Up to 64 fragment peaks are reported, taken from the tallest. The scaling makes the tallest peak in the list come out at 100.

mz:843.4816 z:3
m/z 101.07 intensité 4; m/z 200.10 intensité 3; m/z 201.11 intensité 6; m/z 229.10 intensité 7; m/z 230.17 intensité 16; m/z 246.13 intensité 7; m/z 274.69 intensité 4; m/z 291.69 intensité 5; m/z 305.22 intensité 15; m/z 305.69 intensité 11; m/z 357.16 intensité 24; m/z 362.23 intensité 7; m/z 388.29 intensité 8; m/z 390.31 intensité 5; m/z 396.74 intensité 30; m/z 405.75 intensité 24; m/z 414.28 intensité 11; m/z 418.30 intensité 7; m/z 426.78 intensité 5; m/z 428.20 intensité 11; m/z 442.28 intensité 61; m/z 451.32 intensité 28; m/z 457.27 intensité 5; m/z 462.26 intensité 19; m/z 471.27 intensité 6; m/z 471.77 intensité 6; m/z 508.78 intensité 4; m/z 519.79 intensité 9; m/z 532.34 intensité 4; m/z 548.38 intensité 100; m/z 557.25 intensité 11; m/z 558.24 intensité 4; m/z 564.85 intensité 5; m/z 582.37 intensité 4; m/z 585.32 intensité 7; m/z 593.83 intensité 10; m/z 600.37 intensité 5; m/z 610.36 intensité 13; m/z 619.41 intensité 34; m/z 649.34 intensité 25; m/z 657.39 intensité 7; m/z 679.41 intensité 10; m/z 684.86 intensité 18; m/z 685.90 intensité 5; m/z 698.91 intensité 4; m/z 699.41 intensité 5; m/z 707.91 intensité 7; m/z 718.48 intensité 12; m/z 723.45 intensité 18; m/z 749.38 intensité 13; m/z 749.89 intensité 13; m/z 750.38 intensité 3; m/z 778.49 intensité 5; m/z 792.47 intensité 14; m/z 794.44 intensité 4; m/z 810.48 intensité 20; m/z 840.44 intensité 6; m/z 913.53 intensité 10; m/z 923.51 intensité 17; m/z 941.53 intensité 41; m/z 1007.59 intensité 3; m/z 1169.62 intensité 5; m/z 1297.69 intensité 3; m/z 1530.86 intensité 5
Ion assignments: 451.32 -> y1+ +K[+304.2071], 548.38 -> y2+ +P, 274.69 -> y2++, 619.41 -> y3+ +A, 718.48 -> y4+ +V, 442.28 -> b1+ +[+304.2071]-H, 610.36 -> b3+ +PA, 305.69 -> b3++, 723.45 -> b4+ +L, 362.23 -> b4++, 810.48 -> b5+ +S, 405.75 -> b5++, 941.53 -> b6+ +M, 471.27 -> b6++, 519.79 -> b7++ +P, 1169.62 -> b8+ +M, 585.32 -> b8++, 649.34 -> b9++ +Q, 684.86 -> b10++ +A, 749.38 -> b11++ +E, 792.47 -> b5-H2O+, 396.74 -> b5-H2O++, 923.51 -> b6-H2O+, 462.26 -> b6-H2O++, 840.44 -> b13-H2O++, 414.28 -> a1+, 582.37 -> a3+, 913.53 -> a6+, 200.10 -> internal QA, 201.11 -> internal MP-CO, 229.10 -> internal MP, 357.16 -> internal PMQ, 428.20 -> internal PMQA, 557.25 -> internal PMQAE, 101.07 -> immonium Q, 305.22 -> whole tag, 471.77 -> b6++ isotope, 749.89 -> b11++ isotope
Best hit: [+304.2071]-HPALSMPMQAEVTLVAPK[+304.2071]
Confidence: confident
Modifications: a TMTpro tag on the N-terminus and a TMTpro tag on K18
Formula: C101[13C]14H192N24[15N]4O30S2
Calculated mass: 2527.4152 Da
Precursor mass error: +3.1 ppm
Bond coverage: 14 of 17
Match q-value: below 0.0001
From protein: Immunoglobulin superfamily member 21 (Igsf21, Q7TNR6)
Position in protein: 325-342
Taxon: Mus musculus
Observed mass: 2527.423 Da

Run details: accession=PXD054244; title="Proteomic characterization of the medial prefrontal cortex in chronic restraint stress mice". The sample under study is from Mus musculus. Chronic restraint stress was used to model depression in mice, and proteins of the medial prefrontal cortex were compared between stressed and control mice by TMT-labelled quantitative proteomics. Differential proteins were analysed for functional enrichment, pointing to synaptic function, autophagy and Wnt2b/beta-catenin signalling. The sample: material: medial prefrontal cortex. Digested with trypsin. The instrument in this experiment was Orbitrap Fusion Lumos.